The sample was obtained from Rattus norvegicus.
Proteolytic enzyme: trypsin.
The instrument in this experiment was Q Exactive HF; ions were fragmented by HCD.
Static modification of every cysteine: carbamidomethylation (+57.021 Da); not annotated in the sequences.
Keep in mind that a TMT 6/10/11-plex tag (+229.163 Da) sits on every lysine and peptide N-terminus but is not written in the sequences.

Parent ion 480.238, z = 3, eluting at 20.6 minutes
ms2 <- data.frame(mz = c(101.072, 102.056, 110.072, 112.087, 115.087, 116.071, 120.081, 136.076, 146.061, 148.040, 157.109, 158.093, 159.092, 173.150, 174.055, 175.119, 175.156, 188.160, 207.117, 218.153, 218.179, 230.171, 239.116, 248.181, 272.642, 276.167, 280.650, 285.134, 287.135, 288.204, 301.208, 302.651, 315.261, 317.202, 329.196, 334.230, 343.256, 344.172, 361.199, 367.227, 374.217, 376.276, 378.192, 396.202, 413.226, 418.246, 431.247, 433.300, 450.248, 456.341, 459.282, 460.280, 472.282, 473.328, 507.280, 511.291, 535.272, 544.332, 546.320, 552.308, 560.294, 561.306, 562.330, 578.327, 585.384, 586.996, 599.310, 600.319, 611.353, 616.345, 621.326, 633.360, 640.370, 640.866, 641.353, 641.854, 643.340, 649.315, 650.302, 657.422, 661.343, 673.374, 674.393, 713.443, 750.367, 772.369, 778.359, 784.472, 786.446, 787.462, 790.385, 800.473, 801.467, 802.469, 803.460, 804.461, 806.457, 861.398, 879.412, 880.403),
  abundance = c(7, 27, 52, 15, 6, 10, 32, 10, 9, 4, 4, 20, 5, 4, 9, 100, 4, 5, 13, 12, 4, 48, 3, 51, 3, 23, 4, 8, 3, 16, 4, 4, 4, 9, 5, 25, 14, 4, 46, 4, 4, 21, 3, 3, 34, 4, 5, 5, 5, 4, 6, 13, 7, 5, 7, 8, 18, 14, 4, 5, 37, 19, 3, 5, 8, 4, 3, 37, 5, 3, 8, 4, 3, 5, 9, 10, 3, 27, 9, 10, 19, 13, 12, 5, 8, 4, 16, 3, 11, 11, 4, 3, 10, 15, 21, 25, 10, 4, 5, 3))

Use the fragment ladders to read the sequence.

The precursor's neutral mass is 1437.692 Da, given m/z 480.238 and charge 3+.

y series | from C-terminus | start H2O + H+ (19.018):
y1 175.119: +156.101 = R
y2 276.167: +101.048 = T
y3 413.226: +137.059 = H
y4 560.294: +147.068 = F
y5 661.343: +101.049 = T
y6 790.385: +129.042 = E
How far from the last y ion to MH+? 648.31 = a gap of unknown composition

b-ion ladder, read starting at the N-terminus, from a single proton (1.007):
b1 317.202: +316.195 = S with the terminal +229.16
b? 535.272: +218.070 = tentatively A + M(+15.99), or M + S, order unknown
b? 649.315: +114.043 = N
b? 778.359: +129.044 = E
b? 879.412: +101.053 = T

Partial sequence: S{218.070}NETFHTR.

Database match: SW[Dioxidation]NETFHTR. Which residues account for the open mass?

218.070: W[Dioxidation], 218.069 by calculation
Total: 1437.684 Da calculated, 1437.692 Da from the precursor.

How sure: 0.90
What each peak is:
- imm(E), 102.06
- imm(H), 110.07
- imm(R-NH3), 112.09
- imm(F), 120.08
- y1-H2O, 157.11
- y1-NH3, 158.09
- imm(W), 159.09
- y1, 175.12
- y3^2, 207.12
- cleaved tag, 230.17
- y2, 276.17
- y4^2, 280.65
- b1, 317.20
- y3-NH3, 396.20
- y3, 413.23
- a2, 507.28
- b2, 535.27
- y4, 560.29
- a3, 621.33
- b3, 649.32
- y5, 661.34
- a4, 750.37
- y6-H2O, 772.37
- b4, 778.36
- y6, 790.39
- b5-H2O, 861.40
- b5, 879.41